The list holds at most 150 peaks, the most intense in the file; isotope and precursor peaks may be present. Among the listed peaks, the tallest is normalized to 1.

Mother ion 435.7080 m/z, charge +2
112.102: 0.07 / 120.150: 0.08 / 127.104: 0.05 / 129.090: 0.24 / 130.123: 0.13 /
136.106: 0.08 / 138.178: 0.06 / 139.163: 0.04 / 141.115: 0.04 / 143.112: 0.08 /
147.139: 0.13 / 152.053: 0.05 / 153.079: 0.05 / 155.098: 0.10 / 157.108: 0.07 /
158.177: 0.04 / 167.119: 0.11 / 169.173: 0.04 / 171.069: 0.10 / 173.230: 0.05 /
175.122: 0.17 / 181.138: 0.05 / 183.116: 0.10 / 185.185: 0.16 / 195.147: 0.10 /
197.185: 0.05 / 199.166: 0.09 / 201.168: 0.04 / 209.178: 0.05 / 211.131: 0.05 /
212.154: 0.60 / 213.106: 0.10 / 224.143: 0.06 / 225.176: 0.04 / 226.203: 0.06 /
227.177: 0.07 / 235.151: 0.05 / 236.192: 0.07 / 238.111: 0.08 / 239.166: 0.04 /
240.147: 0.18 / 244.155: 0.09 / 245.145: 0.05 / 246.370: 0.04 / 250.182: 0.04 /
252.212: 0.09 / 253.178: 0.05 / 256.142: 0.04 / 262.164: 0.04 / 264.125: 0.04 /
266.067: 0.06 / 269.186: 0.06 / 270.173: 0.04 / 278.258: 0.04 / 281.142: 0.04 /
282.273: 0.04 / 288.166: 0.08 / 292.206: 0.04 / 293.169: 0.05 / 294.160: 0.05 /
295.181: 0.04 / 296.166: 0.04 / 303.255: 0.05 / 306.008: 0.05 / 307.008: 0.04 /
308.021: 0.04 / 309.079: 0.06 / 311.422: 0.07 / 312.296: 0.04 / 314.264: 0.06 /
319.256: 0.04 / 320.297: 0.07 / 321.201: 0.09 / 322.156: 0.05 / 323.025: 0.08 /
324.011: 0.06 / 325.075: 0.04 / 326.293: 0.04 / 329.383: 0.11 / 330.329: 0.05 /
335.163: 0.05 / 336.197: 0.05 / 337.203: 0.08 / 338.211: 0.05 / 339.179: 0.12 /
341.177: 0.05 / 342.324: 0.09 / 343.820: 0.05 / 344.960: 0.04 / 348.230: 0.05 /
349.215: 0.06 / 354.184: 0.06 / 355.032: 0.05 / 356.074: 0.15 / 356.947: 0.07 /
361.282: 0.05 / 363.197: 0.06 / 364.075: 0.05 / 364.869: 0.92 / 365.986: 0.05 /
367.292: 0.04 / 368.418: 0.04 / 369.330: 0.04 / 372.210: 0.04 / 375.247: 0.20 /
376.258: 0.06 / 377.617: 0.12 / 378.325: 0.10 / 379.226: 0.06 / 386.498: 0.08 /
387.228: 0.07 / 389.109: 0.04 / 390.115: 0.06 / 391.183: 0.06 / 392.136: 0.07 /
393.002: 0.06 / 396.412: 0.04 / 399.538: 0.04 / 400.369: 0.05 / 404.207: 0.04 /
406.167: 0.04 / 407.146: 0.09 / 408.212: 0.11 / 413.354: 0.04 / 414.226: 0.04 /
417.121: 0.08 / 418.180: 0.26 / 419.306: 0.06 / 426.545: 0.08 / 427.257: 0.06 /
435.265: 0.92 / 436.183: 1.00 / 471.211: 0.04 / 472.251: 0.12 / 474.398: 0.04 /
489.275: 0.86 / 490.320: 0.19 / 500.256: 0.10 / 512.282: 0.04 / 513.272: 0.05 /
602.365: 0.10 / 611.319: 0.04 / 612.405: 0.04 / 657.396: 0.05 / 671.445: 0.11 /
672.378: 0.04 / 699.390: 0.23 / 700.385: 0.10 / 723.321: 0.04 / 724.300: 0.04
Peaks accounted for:
175.122: y1
375.247: y3
489.275: y4
245.145: y4++
602.365: y5
157.108: y1-H2O
472.251: y4-NH3
293.169: y5-NH3++
336.197: y6-H3PO4++
Likeliest peptide: TS[+79.9663]INSLR [low]; T[+79.9663]SINSLR [low]
Measured neutral mass: 869.401 Da

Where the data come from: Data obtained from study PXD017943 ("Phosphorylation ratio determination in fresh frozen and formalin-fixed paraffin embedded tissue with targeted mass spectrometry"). The material is from Homo sapiens. Experimental condition: material: fresh frozen brain tissue; clinical group: normal brain. The data come from Orbitrap Fusion Lumos.